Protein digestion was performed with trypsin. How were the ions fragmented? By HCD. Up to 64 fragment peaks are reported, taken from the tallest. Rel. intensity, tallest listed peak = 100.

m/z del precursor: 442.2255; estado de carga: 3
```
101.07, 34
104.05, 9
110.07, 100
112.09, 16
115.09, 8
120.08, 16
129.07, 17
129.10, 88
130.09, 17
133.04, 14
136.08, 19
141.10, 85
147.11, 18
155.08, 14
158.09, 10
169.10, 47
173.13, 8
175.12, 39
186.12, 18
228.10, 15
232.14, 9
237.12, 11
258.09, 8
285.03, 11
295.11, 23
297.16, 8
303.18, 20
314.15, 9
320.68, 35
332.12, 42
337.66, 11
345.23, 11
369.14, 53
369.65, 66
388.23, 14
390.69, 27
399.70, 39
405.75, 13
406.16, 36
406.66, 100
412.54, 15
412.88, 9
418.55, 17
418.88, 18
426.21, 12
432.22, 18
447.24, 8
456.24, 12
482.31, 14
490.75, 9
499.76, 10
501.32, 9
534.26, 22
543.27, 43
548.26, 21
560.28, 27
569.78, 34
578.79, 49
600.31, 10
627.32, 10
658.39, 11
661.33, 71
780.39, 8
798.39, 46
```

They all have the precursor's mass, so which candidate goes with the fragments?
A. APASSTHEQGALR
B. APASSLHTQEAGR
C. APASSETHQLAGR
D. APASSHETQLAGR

Which one? B, APASSLHTQEAGR. Matched fragment ions of the b and y series: 7 for A, 14 for B, 9 for C and 9 for D.

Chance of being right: 99%
Ions assigned: [(101.07, "imm Q"), (110.07, "imm H"), (112.09, "imm R-NH3"), (129.07, "int AG"), (141.10, "a2+"), (158.09, "y1-NH3+"), (169.10, "b2+"), (175.12, "y1+"), (232.14, "y2+"), (303.18, "y3+"), (390.69, "y7-H2O++"), (399.70, "y7++"), (418.55, "y12+++"), (418.88, "y12+++ isotope"), (432.22, "y4+"), (456.24, "y8++"), (490.75, "y9-H2O++"), (499.76, "y9++"), (534.26, "y10-H2O++"), (543.27, "y10++"), (560.28, "y5+"), (569.78, "y11-H2O++"), (578.79, "y11++"), (627.32, "y12++"), (661.33, "y6+"), (798.39, "y7+")]